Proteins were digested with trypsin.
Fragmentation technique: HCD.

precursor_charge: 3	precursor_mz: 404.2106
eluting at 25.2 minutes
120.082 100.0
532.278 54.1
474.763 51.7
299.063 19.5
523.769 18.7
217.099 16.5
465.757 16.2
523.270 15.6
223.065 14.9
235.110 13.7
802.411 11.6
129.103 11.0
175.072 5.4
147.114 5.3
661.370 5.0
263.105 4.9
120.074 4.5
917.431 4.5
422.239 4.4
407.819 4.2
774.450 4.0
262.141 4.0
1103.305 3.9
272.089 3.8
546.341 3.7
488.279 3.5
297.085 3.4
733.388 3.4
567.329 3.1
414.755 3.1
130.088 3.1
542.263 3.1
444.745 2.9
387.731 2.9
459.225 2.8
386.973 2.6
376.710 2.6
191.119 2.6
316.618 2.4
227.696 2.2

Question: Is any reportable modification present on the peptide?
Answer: Negative.

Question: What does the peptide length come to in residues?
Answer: Its length is 10 residues.

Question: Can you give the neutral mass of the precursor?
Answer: 1209.610 Da = 3 × (m/z − 1.00728).

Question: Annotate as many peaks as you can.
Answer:
ion	m/z
immonium F	120.082
y_1-H2O	129.103
y_1-NH3	130.088
y_1	147.114
int SS	175.072
a_2	235.110
y_2	262.141
b_2	263.105
y_6++	387.731
y_7-H2O++	422.239
y_8-H2O++	465.757
y_8++	474.763
y_9-H2O++	523.270
y_9-NH3++	523.769
y_9++	532.278
y_4	546.341
y_5	661.370
y_6	774.450

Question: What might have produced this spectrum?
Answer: FDSSLDRKDK (prob. 99%)

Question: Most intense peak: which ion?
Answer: At m/z 120.082 the ion is immonium F, which denotes the immonium ion of phenylalanine.